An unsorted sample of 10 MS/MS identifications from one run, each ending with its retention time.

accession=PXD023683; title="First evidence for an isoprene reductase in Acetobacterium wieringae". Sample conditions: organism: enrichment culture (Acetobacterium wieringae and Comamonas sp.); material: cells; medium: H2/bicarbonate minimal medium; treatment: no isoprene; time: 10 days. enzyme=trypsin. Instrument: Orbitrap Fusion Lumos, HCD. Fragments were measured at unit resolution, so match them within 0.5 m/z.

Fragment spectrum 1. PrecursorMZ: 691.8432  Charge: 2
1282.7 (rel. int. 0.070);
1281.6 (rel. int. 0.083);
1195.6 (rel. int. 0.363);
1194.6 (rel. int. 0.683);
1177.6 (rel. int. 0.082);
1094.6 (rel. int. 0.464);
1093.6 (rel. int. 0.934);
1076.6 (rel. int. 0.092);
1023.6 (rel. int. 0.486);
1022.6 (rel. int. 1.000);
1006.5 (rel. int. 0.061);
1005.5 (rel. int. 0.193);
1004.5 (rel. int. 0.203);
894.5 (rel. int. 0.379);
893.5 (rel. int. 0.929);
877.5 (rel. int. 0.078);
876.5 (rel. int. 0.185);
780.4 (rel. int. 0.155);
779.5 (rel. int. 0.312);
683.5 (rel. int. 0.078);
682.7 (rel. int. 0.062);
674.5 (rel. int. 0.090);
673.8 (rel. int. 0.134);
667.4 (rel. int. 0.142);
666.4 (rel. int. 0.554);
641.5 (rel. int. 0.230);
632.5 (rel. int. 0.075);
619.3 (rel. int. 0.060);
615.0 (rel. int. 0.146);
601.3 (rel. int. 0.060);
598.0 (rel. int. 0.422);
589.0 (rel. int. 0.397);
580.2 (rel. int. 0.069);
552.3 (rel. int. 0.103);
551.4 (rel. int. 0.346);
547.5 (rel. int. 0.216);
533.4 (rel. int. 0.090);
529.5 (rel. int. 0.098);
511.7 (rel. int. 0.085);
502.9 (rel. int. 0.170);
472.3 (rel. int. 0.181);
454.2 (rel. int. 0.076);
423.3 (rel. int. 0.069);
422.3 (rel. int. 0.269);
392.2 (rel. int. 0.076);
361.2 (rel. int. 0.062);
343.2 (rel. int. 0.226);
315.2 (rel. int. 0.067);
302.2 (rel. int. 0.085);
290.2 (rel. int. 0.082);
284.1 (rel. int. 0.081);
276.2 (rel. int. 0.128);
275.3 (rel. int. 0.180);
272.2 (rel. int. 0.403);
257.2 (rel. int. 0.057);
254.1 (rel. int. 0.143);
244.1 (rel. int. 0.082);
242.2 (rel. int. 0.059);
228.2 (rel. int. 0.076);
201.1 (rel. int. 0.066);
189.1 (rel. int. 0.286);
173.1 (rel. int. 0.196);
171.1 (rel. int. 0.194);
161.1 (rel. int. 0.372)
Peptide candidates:
1. TSTAENIDEFKK: 99%
Ions assigned: a2 at 161.1 | b2-H2O at 171.1 | b2 at 189.1 | y2-H2O at 257.2 | b3-H2O at 272.2 | y2 at 275.3 | b3 at 290.2 | b4-H2O at 343.2 | b4 at 361.2 | y3 at 422.3 | y3 isotope at 423.3 | b5-H2O at 472.3 | y8-H2O^2 at 502.9 | y4-H2O at 533.4 | y9^2 at 547.5 | y4 at 551.4 | y4 isotope at 552.3 | y10-H2O^2 at 589.0 | y10^2 at 598.0 | y11-H2O^2 at 632.5 | y11^2 at 641.5 | y5 at 666.4 | y5 isotope at 667.4 | y6 at 779.5 | y6 isotope at 780.4 | y7-NH3 at 876.5 | y7-NH3 isotope at 877.5 | y7 at 893.5 | y7 isotope at 894.5 | y8-H2O at 1004.5 | y8 at 1022.6 | y8 isotope at 1023.6 | y9-NH3 at 1076.6 | y9 at 1093.6 | y9 isotope at 1094.6 | y10-NH3 at 1177.6 | y10 at 1194.6 | y10 isotope at 1195.6 | y11 at 1281.6 | y11 isotope at 1282.7
Elution time: 25.9 minutes

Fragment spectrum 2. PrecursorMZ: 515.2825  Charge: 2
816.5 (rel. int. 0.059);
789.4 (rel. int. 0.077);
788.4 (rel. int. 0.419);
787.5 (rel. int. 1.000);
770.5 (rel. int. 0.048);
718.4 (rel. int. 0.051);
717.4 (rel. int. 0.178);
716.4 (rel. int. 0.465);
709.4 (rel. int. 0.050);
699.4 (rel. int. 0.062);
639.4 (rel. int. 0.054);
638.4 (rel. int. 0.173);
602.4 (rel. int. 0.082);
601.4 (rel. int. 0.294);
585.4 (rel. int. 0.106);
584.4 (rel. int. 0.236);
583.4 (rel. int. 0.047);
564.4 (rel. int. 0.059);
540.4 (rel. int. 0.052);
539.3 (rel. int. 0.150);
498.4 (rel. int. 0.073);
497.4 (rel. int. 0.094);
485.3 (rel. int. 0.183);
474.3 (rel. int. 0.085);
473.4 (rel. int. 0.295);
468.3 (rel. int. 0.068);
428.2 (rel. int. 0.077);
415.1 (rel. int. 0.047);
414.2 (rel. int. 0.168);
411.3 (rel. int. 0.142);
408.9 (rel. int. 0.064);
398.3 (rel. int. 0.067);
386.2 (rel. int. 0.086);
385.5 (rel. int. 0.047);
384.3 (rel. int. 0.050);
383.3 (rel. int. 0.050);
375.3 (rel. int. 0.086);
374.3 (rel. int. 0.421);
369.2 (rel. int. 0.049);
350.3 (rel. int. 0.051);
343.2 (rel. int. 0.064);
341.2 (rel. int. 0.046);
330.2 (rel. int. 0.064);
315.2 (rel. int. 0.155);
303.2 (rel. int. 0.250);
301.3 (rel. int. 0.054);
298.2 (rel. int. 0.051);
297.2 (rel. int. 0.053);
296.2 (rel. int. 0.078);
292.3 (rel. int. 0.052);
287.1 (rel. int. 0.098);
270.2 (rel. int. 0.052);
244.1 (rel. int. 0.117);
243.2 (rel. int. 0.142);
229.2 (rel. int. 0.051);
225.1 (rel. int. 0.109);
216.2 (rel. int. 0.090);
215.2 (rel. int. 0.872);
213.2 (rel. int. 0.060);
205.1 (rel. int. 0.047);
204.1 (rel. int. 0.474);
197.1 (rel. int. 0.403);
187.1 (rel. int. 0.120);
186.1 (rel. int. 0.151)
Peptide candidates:
1. EIADQVAVGK: 99%
Ions assigned: y2-H2O at 186.1 | y2 at 204.1 | a2 at 215.2 | b2-H2O at 225.1 | b2 at 243.2 | b3-H2O at 296.2 | y3 at 303.2 | y4 at 374.3 | y4 isotope at 375.3 | b4-H2O at 411.3 | y5 at 473.4 | y5 isotope at 474.3 | b5-H2O at 539.3 | b5-H2O isotope at 540.4 | y6-H2O at 583.4 | y6-NH3 at 584.4 | y6-NH3 isotope at 585.4 | y6 at 601.4 | y6 isotope at 602.4 | b6-H2O at 638.4 | b7-H2O at 709.4 | y7 at 716.4 | y7 isotope at 717.4 | y8-NH3 at 770.5 | y8 at 787.5 | y8 isotope at 788.4
Elution time: 26.4 minutes

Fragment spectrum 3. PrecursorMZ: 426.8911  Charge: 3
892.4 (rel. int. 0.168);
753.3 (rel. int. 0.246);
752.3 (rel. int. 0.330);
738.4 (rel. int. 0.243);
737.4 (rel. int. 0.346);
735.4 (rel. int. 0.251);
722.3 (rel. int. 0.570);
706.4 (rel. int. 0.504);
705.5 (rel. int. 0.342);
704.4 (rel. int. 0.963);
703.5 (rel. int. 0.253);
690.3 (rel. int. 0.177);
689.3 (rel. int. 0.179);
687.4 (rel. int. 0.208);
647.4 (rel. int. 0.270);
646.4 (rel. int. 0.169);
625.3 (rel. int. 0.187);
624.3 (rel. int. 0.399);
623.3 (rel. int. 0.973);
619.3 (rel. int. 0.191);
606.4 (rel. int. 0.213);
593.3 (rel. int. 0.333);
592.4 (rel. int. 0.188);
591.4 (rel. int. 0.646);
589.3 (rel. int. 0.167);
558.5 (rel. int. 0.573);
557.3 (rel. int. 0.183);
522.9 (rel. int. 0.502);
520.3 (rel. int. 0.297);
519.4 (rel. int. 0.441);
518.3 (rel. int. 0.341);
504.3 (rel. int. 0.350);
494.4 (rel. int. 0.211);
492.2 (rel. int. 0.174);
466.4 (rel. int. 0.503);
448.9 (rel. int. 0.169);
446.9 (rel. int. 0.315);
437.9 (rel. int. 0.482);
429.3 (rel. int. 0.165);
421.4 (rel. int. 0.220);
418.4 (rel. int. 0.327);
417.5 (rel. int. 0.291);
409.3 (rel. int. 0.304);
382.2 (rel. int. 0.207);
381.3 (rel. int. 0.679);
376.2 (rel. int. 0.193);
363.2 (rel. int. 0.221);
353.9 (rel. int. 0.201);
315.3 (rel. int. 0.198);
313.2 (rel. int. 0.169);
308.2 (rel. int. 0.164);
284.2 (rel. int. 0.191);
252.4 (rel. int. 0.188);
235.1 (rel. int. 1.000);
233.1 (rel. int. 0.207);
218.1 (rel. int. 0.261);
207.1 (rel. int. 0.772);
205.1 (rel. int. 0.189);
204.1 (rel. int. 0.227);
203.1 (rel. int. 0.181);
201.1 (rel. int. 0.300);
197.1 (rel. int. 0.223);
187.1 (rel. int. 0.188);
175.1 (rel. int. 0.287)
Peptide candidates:
1. YALGHNLEPHK: 99%
Ions assigned: a2 at 207.1 | b2 at 235.1 | y2 at 284.2 | y3-H2O at 363.2 | y3 at 381.3 | y3 isotope at 382.2 | y7^2 at 437.9 | y8^2 at 466.4 | y4-H2O at 492.2 | y9^2 at 522.9 | y10^2 at 558.5 | y5 at 623.3 | y5 isotope at 624.3 | y6 at 737.4
Elution time: 25.5 minutes

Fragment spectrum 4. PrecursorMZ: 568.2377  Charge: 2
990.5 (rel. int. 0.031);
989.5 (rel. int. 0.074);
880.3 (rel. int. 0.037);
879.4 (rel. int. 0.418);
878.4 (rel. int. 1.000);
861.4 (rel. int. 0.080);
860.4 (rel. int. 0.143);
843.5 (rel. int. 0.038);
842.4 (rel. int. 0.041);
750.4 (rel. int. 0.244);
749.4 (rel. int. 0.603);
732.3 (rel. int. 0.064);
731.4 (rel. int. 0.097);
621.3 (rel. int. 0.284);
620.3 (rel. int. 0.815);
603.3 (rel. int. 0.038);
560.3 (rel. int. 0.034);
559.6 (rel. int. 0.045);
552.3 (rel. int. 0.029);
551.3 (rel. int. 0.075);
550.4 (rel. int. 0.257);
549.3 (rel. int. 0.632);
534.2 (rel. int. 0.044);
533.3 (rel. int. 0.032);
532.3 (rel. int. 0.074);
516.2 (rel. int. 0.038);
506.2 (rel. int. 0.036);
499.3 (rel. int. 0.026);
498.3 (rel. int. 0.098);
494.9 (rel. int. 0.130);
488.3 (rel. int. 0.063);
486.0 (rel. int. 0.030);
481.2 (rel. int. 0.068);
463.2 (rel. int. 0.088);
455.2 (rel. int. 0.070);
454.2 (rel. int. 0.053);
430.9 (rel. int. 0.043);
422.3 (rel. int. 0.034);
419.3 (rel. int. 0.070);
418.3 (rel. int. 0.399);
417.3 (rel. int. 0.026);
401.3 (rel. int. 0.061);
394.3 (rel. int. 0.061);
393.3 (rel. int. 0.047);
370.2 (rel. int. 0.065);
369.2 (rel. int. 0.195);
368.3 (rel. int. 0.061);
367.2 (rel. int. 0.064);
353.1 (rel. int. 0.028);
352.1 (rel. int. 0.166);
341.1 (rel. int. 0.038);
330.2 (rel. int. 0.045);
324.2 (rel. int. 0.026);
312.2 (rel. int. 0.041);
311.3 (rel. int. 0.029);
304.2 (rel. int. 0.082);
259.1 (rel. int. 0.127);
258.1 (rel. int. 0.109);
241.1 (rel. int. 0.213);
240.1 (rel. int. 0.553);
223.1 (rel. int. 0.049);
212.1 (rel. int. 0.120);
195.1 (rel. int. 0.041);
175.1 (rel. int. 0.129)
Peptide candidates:
1. EQEEAMNER: 99%
Ions assigned: y1 at 175.1 | b2-H2O at 240.1 | b2 at 258.1 | y2 at 304.2 | b3-H2O at 369.2 | y3-NH3 at 401.3 | y3 at 418.3 | y3 isotope at 419.3 | a4 at 488.3 | y8-H2O^2 at 494.9 | b4-H2O at 498.3 | b4 at 516.2 | y4-NH3 at 532.3 | y4-NH3 isotope at 533.3 | y4 at 549.3 | y4 isotope at 550.4 | y5-NH3 at 603.3 | y5 at 620.3 | y5 isotope at 621.3 | y6-H2O at 731.4 | y6 at 749.4 | y6 isotope at 750.4 | y7-H2O at 860.4 | y7 at 878.4 | y7 isotope at 879.4 | y8-NH3 at 989.5 | y8-NH3 isotope at 990.5
Elution time: 21.2 minutes

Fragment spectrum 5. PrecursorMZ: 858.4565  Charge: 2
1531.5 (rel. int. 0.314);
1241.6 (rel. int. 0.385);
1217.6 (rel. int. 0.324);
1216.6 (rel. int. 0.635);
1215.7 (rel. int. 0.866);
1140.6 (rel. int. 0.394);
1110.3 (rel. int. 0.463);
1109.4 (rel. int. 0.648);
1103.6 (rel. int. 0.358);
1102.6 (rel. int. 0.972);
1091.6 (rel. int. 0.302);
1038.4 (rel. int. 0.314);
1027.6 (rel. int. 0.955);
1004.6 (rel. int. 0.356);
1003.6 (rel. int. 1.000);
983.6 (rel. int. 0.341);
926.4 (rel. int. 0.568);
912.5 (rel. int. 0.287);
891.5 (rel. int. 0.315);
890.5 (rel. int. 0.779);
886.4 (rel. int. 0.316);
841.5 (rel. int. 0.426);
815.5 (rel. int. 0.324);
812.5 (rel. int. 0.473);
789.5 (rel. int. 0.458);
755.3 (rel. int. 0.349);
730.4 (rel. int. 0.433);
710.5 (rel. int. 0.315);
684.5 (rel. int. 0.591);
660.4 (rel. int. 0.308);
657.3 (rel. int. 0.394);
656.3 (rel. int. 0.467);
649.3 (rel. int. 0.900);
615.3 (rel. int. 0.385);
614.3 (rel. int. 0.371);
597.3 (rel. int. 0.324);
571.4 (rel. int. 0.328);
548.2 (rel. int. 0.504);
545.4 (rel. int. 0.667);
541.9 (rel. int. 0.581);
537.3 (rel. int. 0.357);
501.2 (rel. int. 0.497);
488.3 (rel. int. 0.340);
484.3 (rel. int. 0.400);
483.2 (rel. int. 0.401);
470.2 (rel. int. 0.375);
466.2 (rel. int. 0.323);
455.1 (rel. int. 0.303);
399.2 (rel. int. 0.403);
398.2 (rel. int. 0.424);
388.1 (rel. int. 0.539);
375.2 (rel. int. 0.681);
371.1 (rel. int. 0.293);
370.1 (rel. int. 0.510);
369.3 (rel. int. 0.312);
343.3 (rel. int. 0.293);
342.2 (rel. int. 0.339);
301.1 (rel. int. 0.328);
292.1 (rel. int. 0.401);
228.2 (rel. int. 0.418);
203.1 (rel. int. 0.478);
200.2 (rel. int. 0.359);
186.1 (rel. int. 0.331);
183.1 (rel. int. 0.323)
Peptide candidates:
1. NADSILVLTEDGIVEK: 99%
Ions assigned: b2 at 186.1 | b3 at 301.1 | b4-H2O at 370.1 | y3 at 375.2 | b4 at 388.1 | b5-H2O at 483.2 | y4 at 488.3 | b5 at 501.2 | y5 at 545.4 | b6-NH3 at 597.3 | b6 at 614.3 | y6 at 660.4 | y7 at 789.5 | y8 at 890.5 | y8 isotope at 891.5 | y9 at 1003.6 | y9 isotope at 1004.6 | y10 at 1102.6 | y10 isotope at 1103.6 | y11 at 1215.7 | y11 isotope at 1216.6
Elution time: 38.5 minutes

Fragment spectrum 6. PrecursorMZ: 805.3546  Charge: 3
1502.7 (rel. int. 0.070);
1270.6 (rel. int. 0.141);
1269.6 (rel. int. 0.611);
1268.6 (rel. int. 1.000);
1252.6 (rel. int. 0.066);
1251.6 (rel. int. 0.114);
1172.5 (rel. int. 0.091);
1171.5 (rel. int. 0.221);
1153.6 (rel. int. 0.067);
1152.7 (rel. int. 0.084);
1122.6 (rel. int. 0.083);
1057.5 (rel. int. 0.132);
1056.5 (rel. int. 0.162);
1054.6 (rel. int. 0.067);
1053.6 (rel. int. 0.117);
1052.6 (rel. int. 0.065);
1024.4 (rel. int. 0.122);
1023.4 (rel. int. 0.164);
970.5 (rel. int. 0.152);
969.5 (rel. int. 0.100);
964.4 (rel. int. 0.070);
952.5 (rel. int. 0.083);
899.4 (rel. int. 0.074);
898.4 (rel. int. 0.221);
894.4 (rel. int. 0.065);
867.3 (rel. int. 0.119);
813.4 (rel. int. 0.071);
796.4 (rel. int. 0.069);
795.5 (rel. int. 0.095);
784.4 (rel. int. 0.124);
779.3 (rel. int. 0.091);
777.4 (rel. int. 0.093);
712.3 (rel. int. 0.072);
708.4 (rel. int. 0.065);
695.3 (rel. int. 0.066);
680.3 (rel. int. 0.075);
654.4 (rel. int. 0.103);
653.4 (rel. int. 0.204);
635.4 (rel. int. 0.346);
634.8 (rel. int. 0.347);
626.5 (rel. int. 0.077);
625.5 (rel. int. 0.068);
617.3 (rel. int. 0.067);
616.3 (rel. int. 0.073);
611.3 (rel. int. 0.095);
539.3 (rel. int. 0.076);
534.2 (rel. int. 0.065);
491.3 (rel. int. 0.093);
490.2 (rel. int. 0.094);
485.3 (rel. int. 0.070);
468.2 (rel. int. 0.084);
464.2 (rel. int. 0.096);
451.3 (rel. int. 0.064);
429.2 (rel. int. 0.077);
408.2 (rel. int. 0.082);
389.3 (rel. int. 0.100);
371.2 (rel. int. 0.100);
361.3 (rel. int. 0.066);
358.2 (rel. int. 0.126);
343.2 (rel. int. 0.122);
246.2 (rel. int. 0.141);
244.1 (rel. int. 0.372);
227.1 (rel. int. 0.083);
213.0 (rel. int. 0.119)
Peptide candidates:
1. DQYGFTTVSFPDSANMYEDVK: 99%
Ions assigned: b2-NH3 at 227.1 | b2 at 244.1 | y2 at 246.2 | y3-H2O at 343.2 | y3 at 361.3 | b3-H2O at 389.3 | b4 at 464.2 | y8^2 at 485.3 | y4 at 490.2 | b5 at 611.3 | y11^2 at 634.8 | y5 at 653.4 | y5 isotope at 654.4 | b6-NH3 at 695.3 | y12^2 at 708.4 | b6 at 712.3 | y6 at 784.4 | b7-H2O at 795.5 | b7 at 813.4 | b8-H2O at 894.4 | y7 at 898.4 | y7 isotope at 899.4 | y8-NH3 at 952.5 | y8 at 969.5 | y9 at 1056.5 | y9 isotope at 1057.5 | y10 at 1171.5 | y10 isotope at 1172.5 | y11-NH3 at 1251.6 | y11-NH3 isotope at 1252.6 | y11 at 1268.6 | y11 isotope at 1269.6 | y13 at 1502.7
Elution time: 38.3 minutes

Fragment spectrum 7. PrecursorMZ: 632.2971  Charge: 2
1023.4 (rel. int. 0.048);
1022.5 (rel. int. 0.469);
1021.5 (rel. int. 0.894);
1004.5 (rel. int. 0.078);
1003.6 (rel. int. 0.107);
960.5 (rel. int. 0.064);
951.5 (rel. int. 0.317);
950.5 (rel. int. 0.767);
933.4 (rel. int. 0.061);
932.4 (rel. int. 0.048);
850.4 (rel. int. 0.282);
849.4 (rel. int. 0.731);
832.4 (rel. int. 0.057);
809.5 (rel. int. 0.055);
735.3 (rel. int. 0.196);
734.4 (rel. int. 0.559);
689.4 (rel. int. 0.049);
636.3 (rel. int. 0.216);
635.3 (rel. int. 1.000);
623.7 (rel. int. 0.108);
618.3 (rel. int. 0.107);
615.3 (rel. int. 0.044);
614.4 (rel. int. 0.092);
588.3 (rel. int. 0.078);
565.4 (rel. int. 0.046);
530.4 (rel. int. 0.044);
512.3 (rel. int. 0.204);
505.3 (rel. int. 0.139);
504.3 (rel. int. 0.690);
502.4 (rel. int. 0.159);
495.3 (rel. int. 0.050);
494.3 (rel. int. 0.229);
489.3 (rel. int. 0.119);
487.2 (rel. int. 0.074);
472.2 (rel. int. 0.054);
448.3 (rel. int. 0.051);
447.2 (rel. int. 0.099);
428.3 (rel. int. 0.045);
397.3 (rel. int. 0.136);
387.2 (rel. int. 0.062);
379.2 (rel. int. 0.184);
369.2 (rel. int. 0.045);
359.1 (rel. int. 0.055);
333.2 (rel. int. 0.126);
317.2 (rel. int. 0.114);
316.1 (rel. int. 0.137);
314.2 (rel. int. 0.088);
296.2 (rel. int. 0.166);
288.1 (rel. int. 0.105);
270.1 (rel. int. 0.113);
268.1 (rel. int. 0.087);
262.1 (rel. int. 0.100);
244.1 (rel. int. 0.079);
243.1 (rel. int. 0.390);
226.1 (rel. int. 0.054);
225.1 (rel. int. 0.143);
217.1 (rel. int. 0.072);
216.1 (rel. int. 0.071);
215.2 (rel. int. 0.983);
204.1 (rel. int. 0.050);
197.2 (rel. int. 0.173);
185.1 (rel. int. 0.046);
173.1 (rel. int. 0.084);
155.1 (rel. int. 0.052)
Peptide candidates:
1. ELATDVMGNADK: 99%
Ions assigned: a2 at 215.2 | b2-H2O at 225.1 | b2 at 243.1 | y2 at 262.1 | b3-H2O at 296.2 | b3 at 314.2 | y3-NH3 at 316.1 | y3 at 333.2 | a4 at 387.2 | b4-H2O at 397.3 | y4 at 447.2 | y5-NH3 at 487.2 | y5 at 504.3 | y5 isotope at 505.3 | b5-H2O at 512.3 | b5 at 530.4 | y6-NH3 at 618.3 | y6 at 635.3 | y6 isotope at 636.3 | y7 at 734.4 | y7 isotope at 735.3 | y8-NH3 at 832.4 | y8 at 849.4 | y8 isotope at 850.4 | y9-H2O at 932.4 | y9-NH3 at 933.4 | y9 at 950.5 | y9 isotope at 951.5 | y10-H2O at 1003.6 | y10 at 1021.5 | y10 isotope at 1022.5
Elution time: 28.9 minutes

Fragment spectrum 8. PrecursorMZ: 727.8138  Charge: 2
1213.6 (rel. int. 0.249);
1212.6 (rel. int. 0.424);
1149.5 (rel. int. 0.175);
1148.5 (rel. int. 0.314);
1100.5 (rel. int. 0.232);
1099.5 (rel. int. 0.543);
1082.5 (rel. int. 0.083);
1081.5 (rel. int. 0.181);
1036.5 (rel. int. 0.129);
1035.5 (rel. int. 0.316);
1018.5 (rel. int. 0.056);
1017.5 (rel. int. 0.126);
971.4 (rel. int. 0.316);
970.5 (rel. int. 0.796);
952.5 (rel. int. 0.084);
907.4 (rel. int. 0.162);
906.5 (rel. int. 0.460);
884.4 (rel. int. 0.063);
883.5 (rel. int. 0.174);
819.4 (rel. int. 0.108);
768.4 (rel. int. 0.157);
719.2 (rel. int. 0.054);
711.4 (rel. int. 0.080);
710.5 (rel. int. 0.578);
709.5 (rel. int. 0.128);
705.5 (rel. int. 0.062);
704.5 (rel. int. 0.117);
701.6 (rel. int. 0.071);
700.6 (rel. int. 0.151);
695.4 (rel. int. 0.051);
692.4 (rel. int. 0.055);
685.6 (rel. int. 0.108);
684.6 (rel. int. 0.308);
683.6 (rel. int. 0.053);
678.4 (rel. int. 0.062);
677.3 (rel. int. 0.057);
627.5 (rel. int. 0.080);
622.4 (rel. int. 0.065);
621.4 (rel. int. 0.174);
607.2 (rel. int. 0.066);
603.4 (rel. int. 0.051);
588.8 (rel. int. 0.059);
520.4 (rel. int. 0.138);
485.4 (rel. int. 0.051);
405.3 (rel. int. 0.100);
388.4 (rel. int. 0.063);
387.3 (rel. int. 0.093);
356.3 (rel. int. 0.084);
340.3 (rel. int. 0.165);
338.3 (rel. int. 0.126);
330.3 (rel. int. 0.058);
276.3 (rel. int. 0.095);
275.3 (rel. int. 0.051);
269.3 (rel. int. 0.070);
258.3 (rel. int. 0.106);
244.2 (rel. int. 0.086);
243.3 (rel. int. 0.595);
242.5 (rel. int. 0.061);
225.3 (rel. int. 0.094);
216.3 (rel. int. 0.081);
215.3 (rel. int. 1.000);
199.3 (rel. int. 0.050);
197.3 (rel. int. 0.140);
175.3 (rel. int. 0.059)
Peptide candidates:
1. EILESDM[Oxidation]TDEEK: 99%
Ions assigned: a2 at 215.3 | b2-H2O at 225.3 | b2 at 243.3 | y2-H2O at 258.3 | y2 at 276.3 | b3-H2O at 338.3 | b3 at 356.3 | y3-H2O at 387.3 | y3 at 405.3 | b4 at 485.4 | y4 at 520.4 | y5-H2O at 603.4 | y5 at 621.4 | y5 isotope at 622.4 | y6 at 768.4 | y7 at 883.5 | y7 isotope at 884.4 | y8-H2O at 952.5 | y8 at 970.5 | y8 isotope at 971.4 | y9-H2O at 1081.5 | y9 at 1099.5 | y9 isotope at 1100.5 | y10 at 1212.6 | y10 isotope at 1213.6
Elution time: 25.4 minutes

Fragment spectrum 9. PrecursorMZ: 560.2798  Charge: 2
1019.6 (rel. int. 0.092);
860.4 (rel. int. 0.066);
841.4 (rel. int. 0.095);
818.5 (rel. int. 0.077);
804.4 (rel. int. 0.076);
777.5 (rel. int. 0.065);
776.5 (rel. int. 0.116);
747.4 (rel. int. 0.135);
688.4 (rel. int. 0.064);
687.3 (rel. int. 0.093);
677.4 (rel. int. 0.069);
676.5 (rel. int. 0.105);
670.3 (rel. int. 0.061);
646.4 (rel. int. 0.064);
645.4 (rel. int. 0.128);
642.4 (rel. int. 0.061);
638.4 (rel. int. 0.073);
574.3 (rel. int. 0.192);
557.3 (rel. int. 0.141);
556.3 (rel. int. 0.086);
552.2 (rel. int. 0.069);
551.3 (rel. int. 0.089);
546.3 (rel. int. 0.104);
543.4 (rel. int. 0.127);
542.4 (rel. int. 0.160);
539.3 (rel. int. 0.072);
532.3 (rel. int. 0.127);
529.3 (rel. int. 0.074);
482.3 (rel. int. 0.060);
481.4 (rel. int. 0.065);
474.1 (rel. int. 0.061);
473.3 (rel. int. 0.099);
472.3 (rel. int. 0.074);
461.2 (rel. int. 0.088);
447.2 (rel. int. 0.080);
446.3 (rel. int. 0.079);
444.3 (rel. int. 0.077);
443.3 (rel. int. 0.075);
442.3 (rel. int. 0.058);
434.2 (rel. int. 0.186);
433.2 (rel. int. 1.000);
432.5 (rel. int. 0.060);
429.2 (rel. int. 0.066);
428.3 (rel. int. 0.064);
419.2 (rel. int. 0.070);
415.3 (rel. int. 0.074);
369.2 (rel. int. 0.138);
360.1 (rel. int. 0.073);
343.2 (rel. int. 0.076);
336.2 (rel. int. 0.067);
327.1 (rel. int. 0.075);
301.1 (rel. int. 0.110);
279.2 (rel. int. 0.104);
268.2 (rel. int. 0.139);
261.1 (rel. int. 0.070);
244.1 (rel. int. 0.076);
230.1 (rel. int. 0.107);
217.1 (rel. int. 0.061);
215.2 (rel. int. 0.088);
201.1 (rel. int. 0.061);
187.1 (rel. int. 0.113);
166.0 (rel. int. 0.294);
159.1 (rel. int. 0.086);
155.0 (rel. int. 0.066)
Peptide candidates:
1. ITGGMNIPGLM[Oxidation]: 99%
Ions assigned: y1 at 166.0 | a2 at 187.1 | b2 at 215.2 | a3 at 244.1 | y2-H2O at 261.1 | y2 at 279.2 | a4 at 301.1 | y3 at 336.2 | y4-H2O at 415.3 | y4 at 433.2 | y4 isotope at 434.2 | b5-H2O at 442.3 | y5 at 546.3 | prec-H2O^2 at 551.3 | b6-H2O at 556.3 | b6-NH3 at 557.3 | b6 at 574.3 | y6-H2O at 642.4 | b7-NH3 at 670.3 | b7 at 687.3 | b9 at 841.4
Elution time: 37.2 minutes

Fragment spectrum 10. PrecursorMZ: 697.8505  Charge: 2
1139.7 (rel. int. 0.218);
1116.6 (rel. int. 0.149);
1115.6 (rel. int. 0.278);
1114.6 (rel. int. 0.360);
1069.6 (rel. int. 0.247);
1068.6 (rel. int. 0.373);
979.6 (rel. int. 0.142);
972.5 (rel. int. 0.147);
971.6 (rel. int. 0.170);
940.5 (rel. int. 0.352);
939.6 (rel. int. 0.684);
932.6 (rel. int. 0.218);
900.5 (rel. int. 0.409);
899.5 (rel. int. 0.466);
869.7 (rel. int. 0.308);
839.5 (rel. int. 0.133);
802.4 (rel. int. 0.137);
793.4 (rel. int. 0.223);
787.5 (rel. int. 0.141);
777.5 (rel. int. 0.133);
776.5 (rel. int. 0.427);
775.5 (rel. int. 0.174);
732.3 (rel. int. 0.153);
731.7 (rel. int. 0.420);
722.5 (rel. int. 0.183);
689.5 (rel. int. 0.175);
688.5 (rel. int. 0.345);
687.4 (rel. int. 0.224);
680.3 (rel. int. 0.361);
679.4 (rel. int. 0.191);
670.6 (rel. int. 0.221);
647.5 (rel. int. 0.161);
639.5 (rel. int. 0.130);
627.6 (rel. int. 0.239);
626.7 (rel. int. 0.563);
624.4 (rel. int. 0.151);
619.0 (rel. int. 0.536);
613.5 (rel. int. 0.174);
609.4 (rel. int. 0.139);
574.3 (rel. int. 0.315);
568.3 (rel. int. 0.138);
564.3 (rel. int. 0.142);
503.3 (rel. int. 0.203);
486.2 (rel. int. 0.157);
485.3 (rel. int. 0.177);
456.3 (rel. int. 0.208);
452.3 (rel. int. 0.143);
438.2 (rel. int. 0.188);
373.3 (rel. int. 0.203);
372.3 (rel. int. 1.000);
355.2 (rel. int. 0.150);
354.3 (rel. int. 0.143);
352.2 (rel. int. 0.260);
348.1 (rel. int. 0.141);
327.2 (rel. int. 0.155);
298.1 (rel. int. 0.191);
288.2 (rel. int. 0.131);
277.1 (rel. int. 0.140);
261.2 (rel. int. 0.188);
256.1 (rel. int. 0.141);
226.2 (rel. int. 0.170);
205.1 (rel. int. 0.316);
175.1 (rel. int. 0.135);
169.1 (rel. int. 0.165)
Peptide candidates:
1. TGPAEYYQLPGAK: 99%
Ions assigned: b3 at 256.1 | b4 at 327.2 | y4-H2O at 354.3 | y4 at 372.3 | y4 isotope at 373.3 | b5-H2O at 438.2 | b5 at 456.3 | y5 at 485.3 | y6 at 613.5 | y11^2 at 619.0 | y12^2 at 647.5 | prec-H2O^2 at 688.5 | y7 at 776.5 | y7 isotope at 777.5 | y8 at 939.6 | y8 isotope at 940.5 | y9 at 1068.6 | y9 isotope at 1069.6 | y10 at 1139.7
Elution time: 31.3 minutes